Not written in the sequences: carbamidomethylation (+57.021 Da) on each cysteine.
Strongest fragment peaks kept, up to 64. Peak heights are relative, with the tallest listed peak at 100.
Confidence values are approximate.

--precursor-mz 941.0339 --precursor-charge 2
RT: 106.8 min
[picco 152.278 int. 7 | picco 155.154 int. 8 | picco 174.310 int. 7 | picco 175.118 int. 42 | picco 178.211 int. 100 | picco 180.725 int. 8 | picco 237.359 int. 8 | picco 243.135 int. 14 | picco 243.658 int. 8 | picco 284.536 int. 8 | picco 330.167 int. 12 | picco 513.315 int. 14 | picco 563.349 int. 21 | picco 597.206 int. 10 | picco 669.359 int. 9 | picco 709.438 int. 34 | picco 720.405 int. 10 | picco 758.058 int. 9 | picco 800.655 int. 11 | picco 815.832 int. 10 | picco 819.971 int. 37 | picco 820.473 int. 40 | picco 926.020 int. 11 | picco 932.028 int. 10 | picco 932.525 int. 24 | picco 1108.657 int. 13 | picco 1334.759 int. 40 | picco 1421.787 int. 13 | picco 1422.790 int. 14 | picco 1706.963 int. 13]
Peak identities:
175.12: y(1)
513.32: y(4)
709.44: y(6)
563.35: y(9)²⁺
819.97: y(14)²⁺
243.14: b(2)
330.17: b(3)
1706.96: b(15)
1108.66: y(9)-NH3
1334.76: y(11)-NH3
1421.79: y(12)-NH3
932.03: precursor-H2O²⁺
932.53: precursor-NH3²⁺
820.47: y(14)²⁺ isotope
1422.79: y(12)-NH3 isotope
Candidates: {"LESLSPEFLRPVPQLR": "fairly high"}
Monoisotopic mass: 1880.0520 Da | Error: +0.7 ppm | Matched intensity: 60% | Backbone bonds with an ion: 6 of 15 | Order not fixed by the main ion series: L1-E2, L4-E7, F8-R10, P11-V12, P13-L15

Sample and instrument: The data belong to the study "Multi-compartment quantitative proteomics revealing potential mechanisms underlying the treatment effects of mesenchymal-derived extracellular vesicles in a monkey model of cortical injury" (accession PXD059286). organism=Macaca mulatta. Sample details: material: depleted plasma; health: cortical injury of primary motor cortex; time: 14 days after injury (before second infusion). The enzyme used for digestion was trypsin. Run on Orbitrap Fusion Lumos, fragmented with HCD.